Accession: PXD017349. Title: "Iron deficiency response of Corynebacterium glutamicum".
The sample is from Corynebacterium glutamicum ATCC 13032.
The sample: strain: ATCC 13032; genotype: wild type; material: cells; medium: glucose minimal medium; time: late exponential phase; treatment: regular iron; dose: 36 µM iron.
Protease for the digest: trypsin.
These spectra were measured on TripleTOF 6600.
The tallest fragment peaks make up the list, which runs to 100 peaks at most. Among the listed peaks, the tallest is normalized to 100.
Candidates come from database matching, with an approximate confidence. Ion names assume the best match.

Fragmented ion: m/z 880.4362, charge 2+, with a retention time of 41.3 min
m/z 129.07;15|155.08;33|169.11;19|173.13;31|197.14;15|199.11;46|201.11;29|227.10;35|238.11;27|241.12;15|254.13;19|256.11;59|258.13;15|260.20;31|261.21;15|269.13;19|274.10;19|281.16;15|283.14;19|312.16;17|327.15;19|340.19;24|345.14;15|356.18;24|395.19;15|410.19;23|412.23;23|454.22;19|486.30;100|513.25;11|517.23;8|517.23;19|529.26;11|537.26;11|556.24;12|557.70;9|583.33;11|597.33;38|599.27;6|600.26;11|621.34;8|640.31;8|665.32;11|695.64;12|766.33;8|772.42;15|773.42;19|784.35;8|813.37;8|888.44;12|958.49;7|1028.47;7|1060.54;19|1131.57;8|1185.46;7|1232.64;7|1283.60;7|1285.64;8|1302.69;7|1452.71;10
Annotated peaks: y(2) (260.20), y(4) (486.30), y(7) (772.42), y(9) (958.49), b(2) (129.07), b(4) (345.14), b(6) (529.26), y(5)-17 (597.33), y(13)-17 (1285.64), PEL internal (340.19)
ID: AGESLATATADGTQPELK
Posterior probability: 90%
Molecular formula: C73H122N20O30 | Calculated mass: 1758.8636 Da | Mass error: -3.3 ppm | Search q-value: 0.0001 | Protein's organism: Corynebacterium glutamicum | Observed mass: 1758.858 Da | Order taken from the database: A1-G2, E3-S4, L5-A6, T7-T9, A10-D11, G12-Q14, P15-E16, L17-K18